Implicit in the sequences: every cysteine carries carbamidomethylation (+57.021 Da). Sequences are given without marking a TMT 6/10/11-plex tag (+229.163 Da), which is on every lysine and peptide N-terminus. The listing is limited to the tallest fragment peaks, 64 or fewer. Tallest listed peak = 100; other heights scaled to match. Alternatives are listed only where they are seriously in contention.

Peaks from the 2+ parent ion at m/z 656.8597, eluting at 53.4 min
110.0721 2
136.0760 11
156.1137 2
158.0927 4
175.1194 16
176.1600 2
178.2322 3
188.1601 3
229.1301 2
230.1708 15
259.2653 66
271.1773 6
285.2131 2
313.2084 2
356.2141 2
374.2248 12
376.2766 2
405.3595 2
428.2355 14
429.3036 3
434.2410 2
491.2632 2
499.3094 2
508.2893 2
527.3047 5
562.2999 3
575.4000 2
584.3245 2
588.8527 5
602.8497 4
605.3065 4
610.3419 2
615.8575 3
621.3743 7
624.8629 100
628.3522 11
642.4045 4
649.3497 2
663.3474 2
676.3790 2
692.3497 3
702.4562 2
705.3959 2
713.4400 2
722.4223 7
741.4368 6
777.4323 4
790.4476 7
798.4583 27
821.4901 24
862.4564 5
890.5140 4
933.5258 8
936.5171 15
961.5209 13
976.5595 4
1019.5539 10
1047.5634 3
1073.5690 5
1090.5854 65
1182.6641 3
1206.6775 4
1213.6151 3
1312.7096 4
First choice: M[+15.9949]DVTLGYLR
Est. probability: 0.99
Mods: oxidation on M1; Calculated monoisotopic mass: 1311.7060 Da; Cleavages seen: 7 of 8; Protein match: Sigma-G-dependent sporulation-specific SASP protein (csgA, P54379); Taxon: Bacillus subtilis; Residues whose order the peaks leave open: Y7-L8
Fragment matches: p-CH4SO^2 (624.8629); b6-CH4SO (798.4583); y7 (821.4901); y1 (175.1194); whole tag (230.1708); y8 (936.5171); b2-CH4SO (428.2355); b7-CH4SO (961.5209); immonium Y (136.0760); b4-CH4SO (628.3522); y5 (621.3743); y6 (722.4223); y2-NH3 (271.1773); b5-CH4SO (741.4368); b3-CH4SO (527.3047); b6 (862.4564); p (1312.7096); y1-NH3 (158.0927); b4 (692.3497); y6-NH3 (705.3959); y4 (508.2893); y4-NH3 (491.2632); y3-NH3 (434.2410)

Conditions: The sample was prepared from Bacillus subtilis PY79. Sample details: strain: PY79; material: mature spores; extract: high pH reversed-phase peptide fraction; fraction: 4. The digestion used trypsin. Instrument used: Orbitrap Fusion.